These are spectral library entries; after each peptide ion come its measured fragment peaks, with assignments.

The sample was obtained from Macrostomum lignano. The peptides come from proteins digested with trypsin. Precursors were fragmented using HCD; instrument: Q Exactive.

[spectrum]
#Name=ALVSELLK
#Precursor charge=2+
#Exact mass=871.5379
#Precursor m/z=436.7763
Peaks
m_z: 102.055 h: 4 assignment: imm. E
m_z: 110.072 h: 14
m_z: 115.087 h: 1
m_z: 120.081 h: 14
m_z: 124.100 h: 1
m_z: 127.086 h: 2
m_z: 129.103 h: 19 assignment: y1-H2O
m_z: 130.065 h: 1
m_z: 130.086 h: 9 assignment: y1-NH3
m_z: 132.102 h: 4
m_z: 136.076 h: 4
m_z: 140.143 h: 1
m_z: 141.102 h: 1
m_z: 143.118 h: 3
m_z: 147.113 h: 11 assignment: y1
m_z: 156.077 h: 2
m_z: 157.134 h: 100 assignment: a2
m_z: 158.093 h: 1
m_z: 159.091 h: 2
m_z: 159.113 h: 2 assignment: int(VS-CO)
m_z: 169.097 h: 5 assignment: int(VS-H2O)
m_z: 171.077 h: 1
m_z: 173.129 h: 1
m_z: 175.119 h: 4
m_z: 175.143 h: 1
m_z: 183.149 h: 3
m_z: 185.129 h: 25 assignment: b2
m_z: 185.165 h: 10 assignment: int(LV-CO)
m_z: 187.108 h: 5 assignment: int(VS)
m_z: 187.144 h: 4
m_z: 189.087 h: 3 assignment: int(SE-CO)
m_z: 197.128 h: 3
m_z: 199.071 h: 2 assignment: int(SE-H2O)
m_z: 199.181 h: 9 assignment: int(LL-CO)
m_z: 201.106 h: 1
m_z: 201.123 h: 4
m_z: 209.103 h: 2
m_z: 211.144 h: 2
m_z: 213.160 h: 3 assignment: int(LV)
m_z: 215.139 h: 4 assignment: int(EL-CO)
m_z: 217.082 h: 14 assignment: int(SE)
m_z: 217.135 h: 2
m_z: 223.156 h: 1
m_z: 225.123 h: 1 assignment: int(EL-H2O)
m_z: 227.175 h: 2 assignment: int(LL)
m_z: 242.186 h: 2 assignment: y2-H2O
m_z: 243.134 h: 5 assignment: int(EL)
m_z: 251.150 h: 2
m_z: 260.182 h: 1
m_z: 260.197 h: 20 assignment: y2
m_z: 269.161 h: 9
m_z: 284.197 h: 1 assignment: b3
m_z: 298.140 h: 20 assignment: int(VSE-H2O)
m_z: 302.170 h: 1
m_z: 306.156 h: 2
m_z: 312.156 h: 2 assignment: int(SEL-H2O)
m_z: 316.150 h: 12 assignment: int(VSE)
m_z: 330.166 h: 22 assignment: int(SEL)
m_z: 340.198 h: 1
m_z: 349.185 h: 1
m_z: 373.280 h: 9 assignment: y3
m_z: 401.239 h: 5
m_z: 411.223 h: 2
m_z: 414.235 h: 1
m_z: 425.241 h: 1
m_z: 429.234 h: 11 assignment: int(LVSE)
m_z: 443.250 h: 5 assignment: int(SELL)
m_z: 487.318 h: 1
m_z: 497.295 h: 2
m_z: 502.322 h: 4 assignment: y4
m_z: 513.303 h: 2
m_z: 514.323 h: 1
m_z: 518.980 h: 1
m_z: 519.078 h: 1
m_z: 542.318 h: 2
m_z: 589.356 h: 20 assignment: y5
m_z: 646.380 h: 2
m_z: 655.867 h: 1
m_z: 688.425 h: 24 assignment: y6
m_z: 749.682 h: 3
ID confidence: confident, 99%

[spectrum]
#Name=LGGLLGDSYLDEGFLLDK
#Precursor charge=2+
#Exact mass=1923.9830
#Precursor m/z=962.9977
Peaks
m_z: 101.071 h: 12
m_z: 102.055 h: 9 assignment: imm. E
m_z: 110.072 h: 35
m_z: 115.087 h: 6
m_z: 120.081 h: 67 assignment: imm. F
m_z: 129.066 h: 4
m_z: 129.102 h: 59 assignment: y1-H2O
m_z: 130.065 h: 8
m_z: 130.086 h: 9 assignment: y1-NH3
m_z: 133.043 h: 8
m_z: 136.076 h: 36 assignment: imm. Y
m_z: 141.102 h: 8
m_z: 143.118 h: 21 assignment: a2
m_z: 147.113 h: 15 assignment: y1
m_z: 155.081 h: 7
m_z: 157.134 h: 7
m_z: 159.092 h: 24
m_z: 169.061 h: 4
m_z: 169.097 h: 9
m_z: 169.133 h: 12
m_z: 171.113 h: 27 assignment: b2
m_z: 173.128 h: 8
m_z: 175.119 h: 12
m_z: 181.097 h: 5
m_z: 183.113 h: 13
m_z: 183.149 h: 26
m_z: 185.092 h: 8
m_z: 185.128 h: 6
m_z: 185.165 h: 6
m_z: 186.124 h: 5
m_z: 187.108 h: 6
m_z: 187.144 h: 7
m_z: 195.113 h: 5
m_z: 197.128 h: 12
m_z: 199.107 h: 9
m_z: 199.180 h: 13
m_z: 200.139 h: 16 assignment: a3
m_z: 201.123 h: 13
m_z: 205.097 h: 4
m_z: 211.051 h: 37
m_z: 211.065 h: 16
m_z: 211.074 h: 16
m_z: 211.083 h: 9
m_z: 211.144 h: 19
m_z: 212.103 h: 6
m_z: 213.087 h: 9
m_z: 215.139 h: 9
m_z: 225.123 h: 5
m_z: 226.118 h: 14
m_z: 227.102 h: 13
m_z: 227.175 h: 9
m_z: 228.135 h: 100 assignment: b3
m_z: 229.118 h: 7
m_z: 239.175 h: 8
m_z: 240.134 h: 7
m_z: 242.149 h: 7
m_z: 243.133 h: 7
m_z: 244.093 h: 7
m_z: 245.076 h: 7
m_z: 245.128 h: 6
m_z: 251.102 h: 6
m_z: 254.150 h: 6
m_z: 261.123 h: 5
m_z: 262.139 h: 18 assignment: y2
m_z: 268.166 h: 7
m_z: 274.121 h: 5
m_z: 284.196 h: 6 assignment: int(GLL)
m_z: 285.155 h: 5
m_z: 286.139 h: 8 assignment: int(LGD)
m_z: 296.197 h: 17
m_z: 298.139 h: 21
m_z: 300.191 h: 8
m_z: 302.098 h: 5 assignment: int(DEG)
m_z: 311.171 h: 4
m_z: 312.156 h: 4
m_z: 313.224 h: 67 assignment: a4
m_z: 318.180 h: 9 assignment: int(GFL)
m_z: 341.219 h: 44 assignment: b4
m_z: 355.161 h: 5
m_z: 357.214 h: 5 assignment: y3-H2O
m_z: 370.245 h: 6
m_z: 372.224 h: 10
m_z: 375.224 h: 14 assignment: y3
m_z: 381.286 h: 5
m_z: 383.228 h: 6
m_z: 397.208 h: 6
m_z: 409.280 h: 6
m_z: 411.223 h: 5
m_z: 426.308 h: 15
m_z: 449.164 h: 5 assignment: int(DEGF)
m_z: 488.306 h: 13 assignment: y4
m_z: 562.250 h: 6
m_z: 635.374 h: 5 assignment: y5
m_z: 692.398 h: 14 assignment: y6
m_z: 821.437 h: 14 assignment: y7
m_z: 936.467 h: 14 assignment: y8
m_z: 1049.550 h: 10 assignment: y9
m_z: 1471.684 h: 10 assignment: y13
m_z: 1472.687 h: 11 assignment: y13 iso1
m_z: 1584.768 h: 5 assignment: y14
ID confidence: confident, 99%

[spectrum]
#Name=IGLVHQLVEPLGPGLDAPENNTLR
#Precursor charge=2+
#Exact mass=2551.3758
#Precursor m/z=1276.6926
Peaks
m_z: 110.072 h: 57 assignment: imm. H
m_z: 115.087 h: 4
m_z: 120.081 h: 15
m_z: 129.102 h: 20
m_z: 136.076 h: 7
m_z: 140.136 h: 5
m_z: 143.118 h: 6 assignment: a2
m_z: 155.093 h: 18
m_z: 159.092 h: 12
m_z: 166.061 h: 5
m_z: 168.066 h: 6
m_z: 171.113 h: 9 assignment: b2
m_z: 175.119 h: 34 assignment: y1
m_z: 183.149 h: 7
m_z: 185.165 h: 7
m_z: 212.104 h: 6 assignment: int(GPG)
m_z: 214.155 h: 5
m_z: 215.139 h: 5 assignment: int(TL)
m_z: 226.118 h: 8
m_z: 226.155 h: 26
m_z: 227.103 h: 6 assignment: int(EP)
m_z: 230.077 h: 9
m_z: 233.149 h: 5
m_z: 237.134 h: 14 assignment: int(VH)
m_z: 239.175 h: 6
m_z: 244.093 h: 6 assignment: int(EN)
m_z: 249.098 h: 10
m_z: 266.125 h: 61 assignment: int(HQ)
m_z: 284.197 h: 33 assignment: b3
m_z: 288.203 h: 9 assignment: y2
m_z: 329.146 h: 23
m_z: 341.147 h: 5 assignment: int(PEN)
m_z: 341.183 h: 6
m_z: 346.177 h: 5
m_z: 355.270 h: 11 assignment: a4
m_z: 361.197 h: 11
m_z: 365.194 h: 26 assignment: int(VHQ)
m_z: 367.065 h: 5
m_z: 376.233 h: 14
m_z: 379.210 h: 23 assignment: int(HQL)
m_z: 383.264 h: 7 assignment: b4
m_z: 389.250 h: 6 assignment: y3
m_z: 389.802 h: 5
m_z: 398.044 h: 5
m_z: 407.240 h: 15 assignment: int(GLVH)
m_z: 414.238 h: 5
m_z: 424.265 h: 8
m_z: 442.230 h: 23
m_z: 470.258 h: 6 assignment: int(QLVE)
m_z: 472.278 h: 42
m_z: 475.301 h: 13
m_z: 478.278 h: 35 assignment: int(LVHQ)
m_z: 492.329 h: 41 assignment: a5
m_z: 503.955 h: 5
m_z: 511.250 h: 11
m_z: 520.150 h: 6
m_z: 520.324 h: 58 assignment: b5
m_z: 535.297 h: 13
m_z: 537.349 h: 26
m_z: 577.346 h: 8
m_z: 591.361 h: 8
m_z: 607.321 h: 32
m_z: 617.335 h: 16 assignment: y5
m_z: 620.388 h: 16 assignment: a6
m_z: 624.335 h: 10
m_z: 648.383 h: 100 assignment: b6
m_z: 674.313 h: 8
m_z: 716.446 h: 8
m_z: 733.471 h: 20 assignment: a7
m_z: 747.450 h: 9
m_z: 749.501 h: 15
m_z: 761.468 h: 71 assignment: b7
m_z: 832.541 h: 8 assignment: a8
m_z: 843.433 h: 26 assignment: y7
m_z: 860.536 h: 47 assignment: b8
m_z: 876.492 h: 6
m_z: 877.490 h: 7
m_z: 914.380 h: 6
m_z: 914.470 h: 78 assignment: y8
m_z: 989.579 h: 69 assignment: b9
m_z: 1029.486 h: 7 assignment: y9
m_z: 1085.556 h: 10 assignment: y20^2+
m_z: 1199.719 h: 6 assignment: b11
m_z: 1266.103 h: 5
m_z: 1296.647 h: 18 assignment: y12
m_z: 1353.672 h: 16 assignment: y13
m_z: 1563.811 h: 38 assignment: y15
m_z: 1692.847 h: 13 assignment: y16
ID confidence: confident, 99%